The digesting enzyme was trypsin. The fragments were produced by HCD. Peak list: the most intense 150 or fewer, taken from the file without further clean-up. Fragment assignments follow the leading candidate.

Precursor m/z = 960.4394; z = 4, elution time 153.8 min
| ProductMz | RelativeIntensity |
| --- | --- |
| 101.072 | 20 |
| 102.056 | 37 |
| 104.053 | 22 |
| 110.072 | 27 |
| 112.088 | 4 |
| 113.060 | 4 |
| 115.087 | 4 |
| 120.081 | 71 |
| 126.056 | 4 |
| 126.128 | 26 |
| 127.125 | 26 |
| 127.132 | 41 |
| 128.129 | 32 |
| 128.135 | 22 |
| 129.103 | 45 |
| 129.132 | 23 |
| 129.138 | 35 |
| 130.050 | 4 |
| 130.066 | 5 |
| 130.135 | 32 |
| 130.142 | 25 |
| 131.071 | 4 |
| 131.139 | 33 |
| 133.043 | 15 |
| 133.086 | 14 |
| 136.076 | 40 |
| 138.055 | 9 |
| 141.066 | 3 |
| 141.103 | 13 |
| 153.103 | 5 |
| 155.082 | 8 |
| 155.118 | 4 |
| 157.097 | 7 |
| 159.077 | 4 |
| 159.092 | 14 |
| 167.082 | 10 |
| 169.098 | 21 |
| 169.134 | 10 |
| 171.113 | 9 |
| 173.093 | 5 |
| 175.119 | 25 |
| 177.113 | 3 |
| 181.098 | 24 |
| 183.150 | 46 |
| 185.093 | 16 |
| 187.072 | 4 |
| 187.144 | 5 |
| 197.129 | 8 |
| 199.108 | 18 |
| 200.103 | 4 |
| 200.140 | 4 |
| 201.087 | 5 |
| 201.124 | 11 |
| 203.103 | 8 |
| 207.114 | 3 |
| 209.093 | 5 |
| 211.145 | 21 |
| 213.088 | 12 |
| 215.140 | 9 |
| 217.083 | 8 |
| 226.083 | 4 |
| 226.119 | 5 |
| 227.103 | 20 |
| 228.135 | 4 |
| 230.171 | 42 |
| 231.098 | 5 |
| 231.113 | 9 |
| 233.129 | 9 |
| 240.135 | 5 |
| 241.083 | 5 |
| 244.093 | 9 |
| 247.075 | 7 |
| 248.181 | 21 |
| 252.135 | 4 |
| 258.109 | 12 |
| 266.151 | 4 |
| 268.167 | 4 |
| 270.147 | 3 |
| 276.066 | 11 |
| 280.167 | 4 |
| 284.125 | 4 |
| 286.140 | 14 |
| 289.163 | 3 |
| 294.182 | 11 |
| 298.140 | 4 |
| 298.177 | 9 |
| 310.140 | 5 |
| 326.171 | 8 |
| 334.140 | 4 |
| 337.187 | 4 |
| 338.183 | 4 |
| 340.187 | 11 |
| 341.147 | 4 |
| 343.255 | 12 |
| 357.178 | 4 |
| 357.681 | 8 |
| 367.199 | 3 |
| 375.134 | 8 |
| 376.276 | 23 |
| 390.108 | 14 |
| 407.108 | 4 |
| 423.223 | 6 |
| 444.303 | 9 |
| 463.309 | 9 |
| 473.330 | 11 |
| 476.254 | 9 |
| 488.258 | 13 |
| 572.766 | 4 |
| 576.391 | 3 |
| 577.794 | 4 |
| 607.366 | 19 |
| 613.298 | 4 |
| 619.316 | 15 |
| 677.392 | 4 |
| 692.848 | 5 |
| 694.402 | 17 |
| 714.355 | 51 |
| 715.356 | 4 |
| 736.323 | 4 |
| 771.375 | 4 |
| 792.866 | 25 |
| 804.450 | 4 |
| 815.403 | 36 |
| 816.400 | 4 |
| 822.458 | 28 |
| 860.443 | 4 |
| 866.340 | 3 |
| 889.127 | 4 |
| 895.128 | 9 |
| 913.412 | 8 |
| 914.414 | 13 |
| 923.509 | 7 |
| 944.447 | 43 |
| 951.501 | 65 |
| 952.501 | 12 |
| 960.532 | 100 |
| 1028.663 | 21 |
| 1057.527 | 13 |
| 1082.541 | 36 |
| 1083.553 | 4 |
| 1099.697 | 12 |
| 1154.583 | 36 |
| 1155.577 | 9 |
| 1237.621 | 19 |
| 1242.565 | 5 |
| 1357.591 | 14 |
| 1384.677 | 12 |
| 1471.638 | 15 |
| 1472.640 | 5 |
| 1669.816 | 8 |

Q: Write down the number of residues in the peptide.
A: 30 residues long.

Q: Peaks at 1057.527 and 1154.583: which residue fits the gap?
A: The peaks are 97.056 apart, matching proline (P) with residue mass 97.053.

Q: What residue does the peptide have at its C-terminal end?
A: Arginine [R].

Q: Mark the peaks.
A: {"175.119": "y1", "289.163": "y2", "488.258": "y4", "714.355": "y6", "357.681": "y6^2", "815.403": "y7", "944.447": "y8", "1057.527": "y9", "1154.583": "y10", "577.794": "y10^2", "343.255": "b1", "444.303": "b2", "607.366": "b3", "694.402": "b4", "822.458": "b5", "951.501": "b6", "1082.541": "b7", "1242.565": "b8", "1357.591": "b9", "1471.638": "b10", "1237.621": "y11-H3PO4", "619.316": "y11-H3PO4^2", "1384.677": "y12-H3PO4", "692.848": "y12-H3PO4^2", "1669.816": "y15-H3PO4", "804.450": "b5-H2O", "923.509": "a6", "171.113": "internal LG", "173.093": "internal EA-CO", "181.098": "internal TP-H2O", "183.150": "internal PI-CO", "199.108": "internal TP", "200.103": "internal AQ", "200.140": "internal NI-CO", "201.087": "internal EA", "203.103": "internal ET-CO", "209.093": "internal PE-H2O", "211.145": "internal PI", "213.088": "internal ET-H2O", "227.103": "internal PE", "228.135": "internal NI", "231.098": "internal ET", "244.093": "internal QD", "247.075": "internal DM", "258.109": "internal QE", "276.066": "internal C(+57.02)D", "286.140": "internal LGD", "298.140": "internal PEA", "340.187": "internal PIE", "357.178": "internal IQD", "375.134": "internal QDM", "390.108": "internal C(+57.02)DN", "407.108": "internal MC(+57.02)D", "101.072": "immonium Q", "102.056": "immonium E", "104.053": "immonium M", "112.088": "immonium R-NH3", "120.081": "immonium F", "133.043": "immonium C(cam)", "136.076": "immonium Y", "230.171": "tag ion", "126.128": "reporter", "127.125": "reporter", "127.132": "reporter", "128.129": "reporter", "128.135": "reporter", "129.132": "reporter", "129.138": "reporter", "130.135": "reporter", "130.142": "reporter", "131.139": "reporter", "715.356": "y6 M+1", "816.400": "y7 M+1", "952.501": "b6 M+1", "1083.553": "b7 M+1", "1155.577": "y10 M+1", "1472.640": "b10 M+1"}

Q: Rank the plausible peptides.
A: (+229.16)-LTYSQEMC(+57.02)DNIQDMLGDLFT(+79.97)PIETPEAQNR - firm, 99%